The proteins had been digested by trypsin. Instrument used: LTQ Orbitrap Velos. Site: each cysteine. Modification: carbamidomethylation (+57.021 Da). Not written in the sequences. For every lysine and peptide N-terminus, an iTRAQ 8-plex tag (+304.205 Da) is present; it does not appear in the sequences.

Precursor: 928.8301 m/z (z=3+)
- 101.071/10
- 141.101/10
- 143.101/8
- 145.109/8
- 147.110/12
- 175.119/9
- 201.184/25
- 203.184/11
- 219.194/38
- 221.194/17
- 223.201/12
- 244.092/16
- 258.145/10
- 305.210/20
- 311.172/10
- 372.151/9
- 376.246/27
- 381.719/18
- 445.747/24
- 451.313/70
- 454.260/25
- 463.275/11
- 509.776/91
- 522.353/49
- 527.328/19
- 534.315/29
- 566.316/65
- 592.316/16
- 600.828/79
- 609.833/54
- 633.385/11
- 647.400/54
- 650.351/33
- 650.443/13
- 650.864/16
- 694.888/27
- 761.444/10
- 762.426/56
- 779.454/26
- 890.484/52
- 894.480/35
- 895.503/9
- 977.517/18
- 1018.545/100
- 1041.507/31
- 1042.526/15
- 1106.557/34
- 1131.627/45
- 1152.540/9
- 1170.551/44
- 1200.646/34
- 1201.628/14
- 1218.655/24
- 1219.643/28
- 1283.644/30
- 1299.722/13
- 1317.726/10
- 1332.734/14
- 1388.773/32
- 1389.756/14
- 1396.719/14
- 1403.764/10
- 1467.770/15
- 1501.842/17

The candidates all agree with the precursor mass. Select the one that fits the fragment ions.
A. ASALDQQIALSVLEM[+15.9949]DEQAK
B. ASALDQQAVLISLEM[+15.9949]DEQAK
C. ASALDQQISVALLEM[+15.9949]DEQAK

C
Compare the matched b and y ions: 16 for A, 15 for B and 21 for C.

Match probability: 0.99
Annotated peaks: 1018.545 b7+, 451.313 y1+, 762.426 b5+, 647.400 b4+, 890.484 b6+, 522.353 y2+, 1131.627 b8+, 1170.551 y7+, 894.480 y5+, 1200.646 b9-H2O+, 1106.557 y7-CH4SO+, 1388.773 b11+, 1041.507 y6+, 1283.644 y8+, 534.315 b3+, 1219.643 y8-CH4SO+, 376.246 b1+, 779.454 y4+, 1218.655 b9+, 305.210 tag ion, 381.719 y4-NH3++, 977.517 y6-CH4SO+, 1501.842 b12+, 244.092 internal DQ, 1467.770 y10+, 1201.628 b9-NH3+, 1396.719 y9+, 1299.722 b10-H2O+, 463.275 b2+, 633.385 y3-NH3+, 258.145 internal SVA, 1317.726 b10+, 761.444 y4-H2O+, 101.071 Imm-Q, 1403.764 y10-CH4SO+, 372.151 internal DQQ, 1152.540 y7-H2O+